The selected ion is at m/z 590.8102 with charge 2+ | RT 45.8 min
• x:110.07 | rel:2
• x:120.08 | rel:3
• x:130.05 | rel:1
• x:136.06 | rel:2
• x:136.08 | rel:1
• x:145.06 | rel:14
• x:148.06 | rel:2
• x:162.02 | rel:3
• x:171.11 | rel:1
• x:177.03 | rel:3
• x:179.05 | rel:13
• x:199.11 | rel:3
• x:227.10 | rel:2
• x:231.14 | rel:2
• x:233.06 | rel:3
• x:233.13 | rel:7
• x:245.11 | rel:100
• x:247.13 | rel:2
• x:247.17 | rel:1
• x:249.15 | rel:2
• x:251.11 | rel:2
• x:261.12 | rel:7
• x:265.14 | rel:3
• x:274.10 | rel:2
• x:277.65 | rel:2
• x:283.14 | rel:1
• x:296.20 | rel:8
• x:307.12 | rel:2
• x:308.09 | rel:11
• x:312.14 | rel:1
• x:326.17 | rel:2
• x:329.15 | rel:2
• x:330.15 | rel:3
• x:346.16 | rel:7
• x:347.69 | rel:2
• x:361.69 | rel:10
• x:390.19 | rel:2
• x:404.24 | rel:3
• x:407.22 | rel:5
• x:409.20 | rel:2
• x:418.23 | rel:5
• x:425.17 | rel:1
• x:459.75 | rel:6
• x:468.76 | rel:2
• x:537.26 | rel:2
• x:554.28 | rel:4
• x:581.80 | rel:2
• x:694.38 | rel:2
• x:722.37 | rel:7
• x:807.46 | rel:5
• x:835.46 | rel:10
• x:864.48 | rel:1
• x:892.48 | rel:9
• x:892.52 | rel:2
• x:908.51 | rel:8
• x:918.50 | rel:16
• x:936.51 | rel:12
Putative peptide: [Acetyl]-AHRFPALTPE
Estimated probability: 99%
Elemental formula: C54H81N15O15
Calculated mass: 1179.6037 Da
Precursor mass error: +1.9 ppm
Bond coverage: 8 of 9
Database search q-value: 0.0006
Species: Mus musculus
Stretches of unproven order: A1-H2
Peaks accounted for:
y1: 148.06
y2: 245.11
y3: 346.16
b2: 251.11
b3: 407.22
b4: 554.28
b5^2: 326.17
b6: 722.37
b6^2: 361.69
b7: 835.46
b7^2: 418.23
b8: 936.51
b8^2: 468.76
y1-H2O: 130.05
y2-H2O: 227.10
b3-NH3: 390.19
b4-NH3: 537.26
b8-H2O: 918.50
b8-H2O^2: 459.75
a6: 694.38
a7: 807.46
a8: 908.51
p-H2O^2: 581.80
internal-TP-CO: 171.11
internal-TP: 199.11
immonium H: 110.07
immonium F: 120.08

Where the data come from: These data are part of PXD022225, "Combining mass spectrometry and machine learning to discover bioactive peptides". The sample is from Mus musculus. No protease digestion was performed before the peptides were measured. Fragmentation technique: HCD.